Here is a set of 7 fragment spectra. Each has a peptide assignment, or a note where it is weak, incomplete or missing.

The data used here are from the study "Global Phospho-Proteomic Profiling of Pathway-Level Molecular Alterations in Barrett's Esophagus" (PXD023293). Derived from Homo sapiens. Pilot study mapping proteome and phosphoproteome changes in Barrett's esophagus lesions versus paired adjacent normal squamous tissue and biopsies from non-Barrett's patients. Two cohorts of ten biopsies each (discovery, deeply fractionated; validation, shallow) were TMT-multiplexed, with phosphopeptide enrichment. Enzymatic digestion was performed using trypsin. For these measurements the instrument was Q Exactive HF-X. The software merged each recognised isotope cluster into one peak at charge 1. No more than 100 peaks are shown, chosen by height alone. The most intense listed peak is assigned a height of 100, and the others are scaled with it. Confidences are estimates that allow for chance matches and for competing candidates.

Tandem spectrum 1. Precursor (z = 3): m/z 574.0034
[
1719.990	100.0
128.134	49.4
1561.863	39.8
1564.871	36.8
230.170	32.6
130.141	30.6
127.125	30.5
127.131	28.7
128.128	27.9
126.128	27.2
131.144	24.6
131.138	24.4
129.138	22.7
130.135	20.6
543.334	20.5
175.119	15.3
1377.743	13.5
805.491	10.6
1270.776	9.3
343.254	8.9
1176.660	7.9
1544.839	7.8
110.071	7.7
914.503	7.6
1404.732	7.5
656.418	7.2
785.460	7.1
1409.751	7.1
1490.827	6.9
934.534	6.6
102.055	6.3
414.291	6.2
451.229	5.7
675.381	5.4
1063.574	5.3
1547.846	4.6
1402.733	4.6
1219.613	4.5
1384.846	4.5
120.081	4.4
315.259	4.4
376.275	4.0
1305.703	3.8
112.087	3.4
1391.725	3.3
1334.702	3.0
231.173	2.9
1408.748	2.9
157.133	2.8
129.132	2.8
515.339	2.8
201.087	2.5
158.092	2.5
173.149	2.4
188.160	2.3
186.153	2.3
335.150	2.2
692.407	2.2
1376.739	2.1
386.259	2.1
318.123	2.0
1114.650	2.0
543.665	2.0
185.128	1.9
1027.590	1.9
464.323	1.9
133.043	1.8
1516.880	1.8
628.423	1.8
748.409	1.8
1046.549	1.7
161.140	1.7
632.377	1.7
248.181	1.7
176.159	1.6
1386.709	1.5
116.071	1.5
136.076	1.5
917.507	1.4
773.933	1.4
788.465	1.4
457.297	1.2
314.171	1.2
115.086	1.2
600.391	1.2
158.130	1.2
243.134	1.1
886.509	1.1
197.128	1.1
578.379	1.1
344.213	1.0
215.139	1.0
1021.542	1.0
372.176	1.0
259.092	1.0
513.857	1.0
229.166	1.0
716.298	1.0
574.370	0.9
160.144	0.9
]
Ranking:
  [TMT6plex]-LAEIEEIK[TMT6plex]C[Carbamidomethyl]R picked at isotope +1, probability 99%
Calculated monoisotopic mass: 1717.9802 Da | Protein: Early endosome antigen 1 (EEA1, Q15075)
Marked peaks:
Imm-E 102.055
Imm-R-NH3 112.087
reporter 126.128
reporter 127.125
reporter 127.131
reporter 128.128
reporter 128.134
reporter 129.132
reporter 129.138
reporter 130.135
reporter 130.141
reporter 131.138
reporter 131.144
Imm-C(cam) 133.043
y1-NH3 158.092
y1 175.119
whole tag 230.170
whole tag+i 231.173
internal AEI 314.171
a1 315.259
y2-NH3 318.123
y2 335.150
b1 343.254
internal EIE 372.176
b2 414.291
a3 515.339
b3 543.334
internal EIK[TMT6plex] 600.391
a4 628.423
b4 656.418
y3-NH3 675.381
y3 692.407
b5 785.460
y4-NH3 788.465
y4 805.491
a6 886.509
b6 914.503
y5-NH3 917.507
y5 934.534
b7 1027.590
y6-NH3 1046.549
y6 1063.574
y7 1176.660
y8 1305.703
y9 1376.739
y9+i 1377.743
b8 1384.846

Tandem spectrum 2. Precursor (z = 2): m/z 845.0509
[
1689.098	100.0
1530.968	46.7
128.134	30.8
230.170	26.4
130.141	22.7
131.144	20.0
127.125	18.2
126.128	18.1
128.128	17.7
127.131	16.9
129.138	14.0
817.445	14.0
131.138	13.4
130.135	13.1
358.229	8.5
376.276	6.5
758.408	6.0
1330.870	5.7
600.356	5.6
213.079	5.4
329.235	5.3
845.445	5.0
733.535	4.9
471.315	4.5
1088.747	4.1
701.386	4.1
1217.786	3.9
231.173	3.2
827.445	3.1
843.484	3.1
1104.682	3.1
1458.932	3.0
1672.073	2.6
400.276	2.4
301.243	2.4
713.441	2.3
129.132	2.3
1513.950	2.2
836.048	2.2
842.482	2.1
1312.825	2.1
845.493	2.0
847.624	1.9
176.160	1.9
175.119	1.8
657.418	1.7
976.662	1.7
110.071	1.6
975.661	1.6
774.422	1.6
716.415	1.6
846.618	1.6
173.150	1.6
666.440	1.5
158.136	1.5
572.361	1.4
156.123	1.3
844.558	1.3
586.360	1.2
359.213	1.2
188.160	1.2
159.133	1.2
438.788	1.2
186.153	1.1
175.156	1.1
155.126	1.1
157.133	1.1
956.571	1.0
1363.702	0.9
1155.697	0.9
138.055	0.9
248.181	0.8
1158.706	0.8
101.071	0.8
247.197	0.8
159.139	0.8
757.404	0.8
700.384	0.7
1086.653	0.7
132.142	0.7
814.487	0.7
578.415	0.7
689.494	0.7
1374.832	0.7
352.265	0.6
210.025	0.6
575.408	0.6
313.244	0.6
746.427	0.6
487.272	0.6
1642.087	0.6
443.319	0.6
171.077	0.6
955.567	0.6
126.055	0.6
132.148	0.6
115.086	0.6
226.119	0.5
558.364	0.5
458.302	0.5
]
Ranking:
  [TMT6plex]-QLELEIK[TMT6plex]K[TMT6plex] picked at isotope +1, probability 99%
Calculated monoisotopic mass: 1687.0852 Da | Protein: Charged multivesicular body protein 2b (CHMP2B, Q9UQN3)
Marked peaks:
Imm-Q 101.071
reporter 126.128
reporter 127.125
reporter 127.131
reporter 128.128
reporter 128.134
reporter 129.132
reporter 129.138
reporter 130.135
reporter 130.141
reporter 131.138
reporter 131.144
reporter+i 132.142
reporter+i 132.148
whole tag 230.170
whole tag+i 231.173
b1 358.229
y1 376.276
a2 443.319
b2 471.315
a3 572.361
b3 600.356
b4 713.441
y2 733.535
a5 814.487
b5 842.482
b5+i 843.484
b6 955.567
b6+i 956.571
y4 975.661
y4+i 976.662
y5 1088.747
y6 1217.786
b7 1312.825
y7 1330.870

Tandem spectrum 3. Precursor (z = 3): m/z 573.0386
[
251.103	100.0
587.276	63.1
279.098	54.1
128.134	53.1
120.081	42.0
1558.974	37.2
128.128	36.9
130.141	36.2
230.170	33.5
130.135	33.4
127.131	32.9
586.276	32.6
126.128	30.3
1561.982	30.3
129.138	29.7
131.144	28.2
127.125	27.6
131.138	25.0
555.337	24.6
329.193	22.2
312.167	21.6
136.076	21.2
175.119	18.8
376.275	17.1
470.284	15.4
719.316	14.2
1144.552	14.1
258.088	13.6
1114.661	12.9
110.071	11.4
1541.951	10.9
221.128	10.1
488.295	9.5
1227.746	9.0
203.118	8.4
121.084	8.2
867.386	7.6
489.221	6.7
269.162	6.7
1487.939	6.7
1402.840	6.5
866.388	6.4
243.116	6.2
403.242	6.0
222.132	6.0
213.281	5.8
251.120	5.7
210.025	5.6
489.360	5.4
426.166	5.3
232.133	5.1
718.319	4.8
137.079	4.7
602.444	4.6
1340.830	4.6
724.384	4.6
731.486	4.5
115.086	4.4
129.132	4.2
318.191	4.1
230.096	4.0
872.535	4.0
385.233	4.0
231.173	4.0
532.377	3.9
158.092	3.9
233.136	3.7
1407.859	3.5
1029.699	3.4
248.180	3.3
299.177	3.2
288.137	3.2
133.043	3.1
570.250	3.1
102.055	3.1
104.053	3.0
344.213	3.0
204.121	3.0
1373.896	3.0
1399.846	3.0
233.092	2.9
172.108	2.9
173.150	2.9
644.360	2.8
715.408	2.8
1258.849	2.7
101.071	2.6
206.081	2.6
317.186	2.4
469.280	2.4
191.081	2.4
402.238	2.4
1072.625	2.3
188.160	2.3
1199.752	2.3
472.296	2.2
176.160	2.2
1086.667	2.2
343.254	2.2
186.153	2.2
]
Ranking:
  [TMT6plex]-NNGK[TMT6plex]IELIK[TMT6plex] picked at isotope +1, probability 90%
Calculated monoisotopic mass: 1715.0914 Da | Protein: Eukaryotic translation initiation factor 3 subunit B (EIF3B, P55884)
Marked peaks:
Imm-E 102.055
reporter 126.128
reporter 127.125
reporter 127.131
reporter 128.128
reporter 128.134
reporter 129.132
reporter 129.138
reporter 130.135
reporter 130.141
reporter 131.138
reporter 131.144
whole tag 230.170
whole tag+i 231.173
b1 344.213
y1 376.275
y2 489.360
y3 602.444
y4 731.486
b4 872.535
a6 1086.667
b6 1114.661
a7 1199.752
b7 1227.746
y7 1258.849
b8 1340.830

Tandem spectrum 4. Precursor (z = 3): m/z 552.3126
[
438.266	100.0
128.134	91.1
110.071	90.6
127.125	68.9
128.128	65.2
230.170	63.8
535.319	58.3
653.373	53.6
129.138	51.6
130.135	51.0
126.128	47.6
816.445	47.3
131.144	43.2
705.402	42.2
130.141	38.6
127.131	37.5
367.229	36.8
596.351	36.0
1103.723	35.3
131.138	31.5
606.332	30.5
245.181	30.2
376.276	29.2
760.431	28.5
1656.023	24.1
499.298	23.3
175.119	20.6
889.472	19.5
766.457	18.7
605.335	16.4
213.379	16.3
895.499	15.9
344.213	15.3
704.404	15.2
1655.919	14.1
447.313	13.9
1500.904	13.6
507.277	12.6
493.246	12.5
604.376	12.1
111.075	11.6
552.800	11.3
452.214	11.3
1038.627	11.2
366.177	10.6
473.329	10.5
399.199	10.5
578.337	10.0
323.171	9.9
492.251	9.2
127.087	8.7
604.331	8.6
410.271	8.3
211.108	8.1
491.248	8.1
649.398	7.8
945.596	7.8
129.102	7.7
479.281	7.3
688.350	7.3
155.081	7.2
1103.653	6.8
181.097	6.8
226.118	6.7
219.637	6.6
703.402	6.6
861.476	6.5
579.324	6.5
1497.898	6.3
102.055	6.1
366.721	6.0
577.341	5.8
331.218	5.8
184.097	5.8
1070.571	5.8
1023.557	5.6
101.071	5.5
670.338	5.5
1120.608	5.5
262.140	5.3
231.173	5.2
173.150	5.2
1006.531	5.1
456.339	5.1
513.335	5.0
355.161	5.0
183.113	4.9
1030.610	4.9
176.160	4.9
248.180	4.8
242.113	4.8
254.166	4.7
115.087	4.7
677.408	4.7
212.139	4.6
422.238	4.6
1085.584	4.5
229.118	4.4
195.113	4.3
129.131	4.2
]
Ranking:
  [TMT6plex]-HAPPQELGPPVQR, probability 99%
Calculated monoisotopic mass: 1653.9154 Da | Protein: Nucleoprotein TPR (TPR, P12270) | Peptide ends: one end was not made by the enzyme
Marked peaks:
Imm-Q 101.071
Imm-E 102.055
Imm-H 110.071
Imm-H+i 111.075
reporter 126.128
internal GP-CO 127.087
reporter 127.125
reporter 127.131
reporter 128.128
reporter 128.134
reporter 129.131
reporter 129.138
reporter 130.135
reporter 130.141
reporter 131.138
reporter 131.144
internal GP 155.081
y1 175.119
internal PP 195.113
b2^2 219.637
internal PQ 226.118
whole tag 230.170
whole tag+i 231.173
internal PPQ 323.171
internal PQE 355.161
b1 367.229
a2 410.271
internal PPVQ 422.238
b2 438.266
internal PPQE 452.214
y4 499.298
b3 535.319
y5-NH3 579.324
y5 596.351
y6 653.373
b5 760.431
y7 766.457
a6 861.476
b6 889.472
y8 895.499
y9-NH3 1006.531
y9 1023.557
y10 1120.608

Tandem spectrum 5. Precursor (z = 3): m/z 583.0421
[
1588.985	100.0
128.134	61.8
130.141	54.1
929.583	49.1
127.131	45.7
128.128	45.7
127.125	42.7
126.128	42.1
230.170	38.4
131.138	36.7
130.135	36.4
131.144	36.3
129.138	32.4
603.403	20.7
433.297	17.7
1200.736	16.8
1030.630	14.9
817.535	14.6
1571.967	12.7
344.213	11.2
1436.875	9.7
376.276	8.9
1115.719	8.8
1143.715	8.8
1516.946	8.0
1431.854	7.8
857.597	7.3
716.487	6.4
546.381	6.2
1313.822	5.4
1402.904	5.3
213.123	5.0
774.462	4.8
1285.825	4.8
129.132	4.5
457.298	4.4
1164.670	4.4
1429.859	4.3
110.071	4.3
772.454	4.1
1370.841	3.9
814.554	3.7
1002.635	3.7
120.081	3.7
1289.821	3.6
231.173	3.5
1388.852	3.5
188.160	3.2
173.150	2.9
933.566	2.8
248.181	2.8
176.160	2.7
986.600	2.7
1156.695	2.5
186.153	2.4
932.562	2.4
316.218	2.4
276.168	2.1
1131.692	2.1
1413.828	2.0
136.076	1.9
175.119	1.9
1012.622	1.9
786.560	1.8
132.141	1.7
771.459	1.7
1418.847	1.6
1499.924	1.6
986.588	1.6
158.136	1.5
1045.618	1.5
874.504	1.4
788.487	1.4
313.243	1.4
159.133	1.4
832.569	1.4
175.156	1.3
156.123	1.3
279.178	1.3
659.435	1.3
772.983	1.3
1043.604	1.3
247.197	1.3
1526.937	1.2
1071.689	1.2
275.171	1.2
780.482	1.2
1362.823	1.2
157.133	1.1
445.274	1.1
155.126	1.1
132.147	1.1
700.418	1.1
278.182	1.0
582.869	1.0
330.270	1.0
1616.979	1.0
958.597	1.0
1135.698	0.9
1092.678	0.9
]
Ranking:
  [TMT6plex]-NLK[TMT6plex]DTLGIGK[TMT6plex] picked at isotope +1, probability 50%
  [TMT6plex]-NLK[TMT6plex]DTLGLGK[TMT6plex] picked at isotope +1, probability 50%
The I/L forms fit the peaks equally well.
Marked peaks (top candidate):
reporter 126.128
reporter 127.125
reporter 127.131
reporter 128.128
reporter 128.134
reporter 129.132
reporter 129.138
reporter 130.135
reporter 130.141
reporter 131.138
reporter 131.144
reporter+i 132.141
reporter+i 132.147
whole tag 230.170
whole tag+i 231.173
a1 316.218
b1 344.213
y1 376.276
y2 433.297
b2 457.298
y3 546.381
y4 603.403
y5 716.487
a3 786.560
b3 814.554
y6 817.535
b4 929.583
y7 932.562
y7+i 933.566
a5 1002.635
b5-H2O 1012.622
b5 1030.630
a6 1115.719
b6 1143.715
b7 1200.736
a8 1285.825
y8 1289.821
b8 1313.822
b9 1370.841
y9 1402.904

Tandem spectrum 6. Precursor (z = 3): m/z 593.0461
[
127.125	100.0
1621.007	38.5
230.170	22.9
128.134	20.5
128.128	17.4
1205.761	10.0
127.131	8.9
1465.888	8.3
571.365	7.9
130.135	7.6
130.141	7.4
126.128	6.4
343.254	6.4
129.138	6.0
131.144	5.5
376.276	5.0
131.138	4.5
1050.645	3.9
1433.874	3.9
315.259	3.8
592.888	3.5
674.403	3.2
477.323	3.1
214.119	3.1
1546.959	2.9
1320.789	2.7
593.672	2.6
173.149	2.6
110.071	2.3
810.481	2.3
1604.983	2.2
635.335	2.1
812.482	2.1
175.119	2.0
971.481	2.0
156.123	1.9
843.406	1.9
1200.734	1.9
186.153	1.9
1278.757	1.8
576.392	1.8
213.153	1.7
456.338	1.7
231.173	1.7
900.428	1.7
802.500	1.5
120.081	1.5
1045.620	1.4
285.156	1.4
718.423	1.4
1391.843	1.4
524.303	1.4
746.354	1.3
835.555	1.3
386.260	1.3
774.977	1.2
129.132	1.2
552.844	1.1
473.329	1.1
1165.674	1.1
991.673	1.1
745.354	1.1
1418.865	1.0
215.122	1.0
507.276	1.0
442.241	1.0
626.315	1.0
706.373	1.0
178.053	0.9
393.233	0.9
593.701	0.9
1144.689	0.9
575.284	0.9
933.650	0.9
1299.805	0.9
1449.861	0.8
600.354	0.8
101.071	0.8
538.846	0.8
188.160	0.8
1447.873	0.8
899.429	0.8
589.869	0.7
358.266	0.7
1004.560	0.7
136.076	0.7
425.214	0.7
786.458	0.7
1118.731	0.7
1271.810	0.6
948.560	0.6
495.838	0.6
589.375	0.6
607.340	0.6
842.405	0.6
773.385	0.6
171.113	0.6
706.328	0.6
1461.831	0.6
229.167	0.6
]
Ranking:
  [TMT6plex]-LLDSQGK[TMT6plex]VTK[TMT6plex] picked at isotope +1, probability 99%
Calculated monoisotopic mass: 1775.1125 Da | Protein: BPI fold-containing family B member 1 (BPIFB1, Q8TDL5)
Marked peaks:
Imm-Q 101.071
reporter 126.128
reporter 127.125
reporter 127.131
reporter 128.128
reporter 128.134
reporter 129.132
reporter 129.138
reporter 130.135
reporter 130.141
reporter 131.138
reporter 131.144
whole tag 230.170
whole tag+i 231.173
a1 315.259
b1 343.254
y1-H2O 358.266
y1 376.276
b2 456.338
y2 477.323
y5^2 495.838
b3 571.365
y3 576.392
b5 786.458
y4 933.650
y6 1118.731
b7 1200.734
y7 1205.761
a8 1271.810
b8 1299.805
y8 1320.789
y9 1433.874

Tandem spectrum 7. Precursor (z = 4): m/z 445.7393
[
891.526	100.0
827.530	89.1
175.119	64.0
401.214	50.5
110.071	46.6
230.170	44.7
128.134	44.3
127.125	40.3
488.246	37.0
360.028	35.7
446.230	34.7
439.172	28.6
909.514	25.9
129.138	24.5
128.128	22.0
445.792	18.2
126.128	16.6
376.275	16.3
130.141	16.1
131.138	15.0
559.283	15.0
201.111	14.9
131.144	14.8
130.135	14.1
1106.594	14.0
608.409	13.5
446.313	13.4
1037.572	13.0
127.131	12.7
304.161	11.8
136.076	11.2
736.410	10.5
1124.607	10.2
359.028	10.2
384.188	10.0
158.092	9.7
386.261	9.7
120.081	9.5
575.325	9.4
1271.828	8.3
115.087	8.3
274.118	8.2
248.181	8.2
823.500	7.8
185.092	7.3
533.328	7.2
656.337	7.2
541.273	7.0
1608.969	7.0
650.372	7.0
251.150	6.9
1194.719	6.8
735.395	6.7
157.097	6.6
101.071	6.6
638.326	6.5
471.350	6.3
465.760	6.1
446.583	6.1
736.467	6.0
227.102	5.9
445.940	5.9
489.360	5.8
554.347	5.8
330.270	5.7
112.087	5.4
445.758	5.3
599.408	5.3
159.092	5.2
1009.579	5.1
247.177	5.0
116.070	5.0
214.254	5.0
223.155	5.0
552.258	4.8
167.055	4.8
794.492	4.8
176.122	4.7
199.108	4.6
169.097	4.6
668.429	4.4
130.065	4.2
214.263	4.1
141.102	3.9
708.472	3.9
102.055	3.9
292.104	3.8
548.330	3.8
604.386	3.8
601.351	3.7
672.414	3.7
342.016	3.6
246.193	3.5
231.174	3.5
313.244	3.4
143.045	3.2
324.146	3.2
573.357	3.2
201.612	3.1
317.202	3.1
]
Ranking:
  DWHLK[TMT6plex]QSPASPER, probability 99%
Calculated monoisotopic mass: 1778.9267 Da | Protein: Keratin, type I cytoskeletal 13 (KRT13, P13646)
Marked peaks:
Imm-Q 101.071
Imm-E 102.055
Imm-H 110.071
Imm-R-NH3 112.087
reporter 126.128
reporter 127.125
reporter 127.131
reporter 128.128
reporter 128.134
reporter 129.138
reporter 130.135
reporter 130.141
reporter 131.138
reporter 131.144
y1-NH3 158.092
Imm-W 159.092
y1 175.119
y1+i 176.122
y3^2 201.111
y3^2+i 201.612
whole tag 230.170
whole tag+i 231.174
a2 274.118
y2 304.161
y3-NH3 384.188
y3 401.214
b3 439.172
y4 488.246
y5-H2O 541.273
b4 552.258
y5 559.283
internal K[TMT6plex]QS 573.357
internal LK[TMT6plex]Q 599.408
internal HLK[TMT6plex] 608.409
y6-H2O 638.326
y6 656.337
internal HLK[TMT6plex]Q 736.467
internal WHLK[TMT6plex] 794.492
b5 909.514
a6 1009.579
b6 1037.572
b7-H2O 1106.594
b7 1124.607